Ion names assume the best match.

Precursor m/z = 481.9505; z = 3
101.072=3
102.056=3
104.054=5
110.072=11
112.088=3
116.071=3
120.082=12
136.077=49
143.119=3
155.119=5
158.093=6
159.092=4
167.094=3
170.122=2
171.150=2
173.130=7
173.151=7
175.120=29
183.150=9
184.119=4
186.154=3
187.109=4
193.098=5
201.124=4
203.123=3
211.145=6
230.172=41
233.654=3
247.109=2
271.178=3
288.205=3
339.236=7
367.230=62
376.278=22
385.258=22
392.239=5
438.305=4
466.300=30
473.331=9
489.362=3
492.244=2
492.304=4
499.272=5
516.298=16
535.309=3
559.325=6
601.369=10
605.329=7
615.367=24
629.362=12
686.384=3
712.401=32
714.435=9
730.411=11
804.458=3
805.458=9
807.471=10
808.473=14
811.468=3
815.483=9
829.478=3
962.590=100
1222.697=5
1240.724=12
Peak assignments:
* 104.054 = imm(M)
* 110.072 = imm(H)
* 112.088 = imm(R-NH3)
* 136.077 = imm(Y)
* 158.093 = y1-NH3
* 173.130 = int. TV-CO
* 175.120 = y1
* 183.150 = int. PI-CO
* 184.119 = b1^2+
* 201.124 = int. TV
* 211.145 = int. PI
* 230.172 = cleaved tag
* 233.654 = b2^2+
* 271.178 = y2-NH3
* 288.205 = y2
* 339.236 = a1
* 367.230 = b1
* 385.258 = y3
* 438.305 = a2
* 466.300 = b2
* 499.272 = y4-NH3
* 516.298 = y4
* 601.369 = a3
* 615.367 = y5
* 629.362 = b3
* 712.401 = b4-H2O
* 714.435 = y6
* 730.411 = b4
* 811.468 = b5-H2O
* 815.483 = y7
* 829.478 = b5
Likeliest peptide: (tmt)-HVYTVVMPIR
Assignment confidence: 99%
Modified residues: a TMT 6/10/11-plex tag on the N-terminus
Intensity explained: 61%
Backbone bonds with an ion: 9 of 9
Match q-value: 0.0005
From protein: Acyl-CoA thioesterase (H16_A1329, Q0KC02)
Species: Cupriavidus necator
Neutral mass: 1442.830 Da
Order not shown by the fragments: none

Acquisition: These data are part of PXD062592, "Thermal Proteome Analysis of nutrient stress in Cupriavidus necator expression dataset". Sample organism: Cupriavidus necator H16. Experimental condition: strain: H16; material: cells. Digestion enzyme: trypsin. Measured on Q Exactive. Multiply charged fragments may be listed at their singly charged m/z, since the data were charge-deconvoluted.